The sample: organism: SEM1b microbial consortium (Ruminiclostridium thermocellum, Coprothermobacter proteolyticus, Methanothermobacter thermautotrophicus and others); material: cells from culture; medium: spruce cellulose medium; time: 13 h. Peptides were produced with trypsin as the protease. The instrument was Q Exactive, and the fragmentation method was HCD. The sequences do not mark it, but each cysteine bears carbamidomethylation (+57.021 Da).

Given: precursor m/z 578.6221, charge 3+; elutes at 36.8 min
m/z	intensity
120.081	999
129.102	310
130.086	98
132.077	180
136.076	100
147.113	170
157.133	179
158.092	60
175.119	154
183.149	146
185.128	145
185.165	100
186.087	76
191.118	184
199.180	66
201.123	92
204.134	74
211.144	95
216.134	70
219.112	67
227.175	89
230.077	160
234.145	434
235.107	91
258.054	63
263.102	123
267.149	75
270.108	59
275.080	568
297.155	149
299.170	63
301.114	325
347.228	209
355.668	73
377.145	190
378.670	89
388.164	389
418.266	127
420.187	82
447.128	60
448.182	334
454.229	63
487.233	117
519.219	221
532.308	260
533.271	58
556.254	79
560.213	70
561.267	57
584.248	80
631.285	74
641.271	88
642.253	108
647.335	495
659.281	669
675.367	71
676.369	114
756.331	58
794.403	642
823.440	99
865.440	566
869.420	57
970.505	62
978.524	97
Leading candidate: NCIVDGPLAFDNAISK
Match probability: 99%
Monoisotopic mass: 1732.8454 Da | Mass error: -0.5 ppm | Cleavages seen: 13 of 15 | Protein: Phosphate butyryltransferase (ptb2, B5YA15) | Protein positions: 207-222 | Species: Coprothermobacter proteolyticus | Observed mass: 1732.844 Da
Labelled peaks:
120.081	999	F immonium
129.102	310	y1-H2O+
130.086	98	y1-NH3+
132.077	180	?
136.076	100	?
147.113	170	y1+
157.133	179	int. LA-CO
158.092	60	int. NA-CO
175.119	154	?
183.149	146	int. PL-CO
185.128	145	int. LA
185.165	100	?
186.087	76	int. NA
191.118	184	int. AF-CO
199.180	66	?
201.123	92	y4-NH3++
204.134	74	?
211.144	95	int. PL
216.134	70	y2-H2O+
219.112	67	int. AF
227.175	89	?
230.077	160	int. DN
234.145	434	y2+
235.107	91	int. FD-CO
258.054	63	b2-NH3+
263.102	123	int. FD
267.149	75	?
270.108	59	int. DGP
275.080	568	b2+
297.155	149	?
299.170	63	int. NAI
301.114	325	int. DNA
347.228	209	y3+
355.668	73	?
377.145	190	int. FDN
378.670	89	?
388.164	389	b3+
418.266	127	y4+
420.187	82	?
447.128	60	?
448.182	334	int. AFDN
454.229	63	?
487.233	117	b4+
519.219	221	?
532.308	260	y5+
533.271	58	?
556.254	79	?
560.213	70	?
561.267	57	?
584.248	80	b5-H2O+
631.285	74	a6+
641.271	88	b6-H2O+
642.253	108	b6-NH3+
647.335	495	y6+
659.281	669	b6+
675.367	71	?
676.369	114	?
756.331	58	b7+
794.403	642	y7+
823.440	99	?
865.440	566	y8+
869.420	57	b8+
970.505	62	?
978.524	97	y9+